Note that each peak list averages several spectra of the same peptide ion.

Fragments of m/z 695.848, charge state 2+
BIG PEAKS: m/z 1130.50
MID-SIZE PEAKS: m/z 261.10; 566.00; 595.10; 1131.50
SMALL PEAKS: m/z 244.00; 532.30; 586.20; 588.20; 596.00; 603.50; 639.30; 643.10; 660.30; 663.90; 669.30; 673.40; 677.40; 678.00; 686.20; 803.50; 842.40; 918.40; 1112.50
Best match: IM(+15.99)PDDISASLANK (confidence 0.99)
Modified residues: oxidation on M2; Share of listed intensity explained: 80%; Bonds covered: 4 of 12
Interpreted peaks: 532.30 -> y5, 803.50 -> y8, 1130.50 -> y11, 566.00 -> y11 2+, 639.30 -> y12 2+, 588.20 -> b5, 842.40 -> b8-NH3, 261.10 -> b2 or y2, 1131.50 -> y11 isotope

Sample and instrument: The sample was taken from Schizosaccharomyces pombe. The peptide ions were fragmented by CID. Fragment tolerance: 0.5 m/z.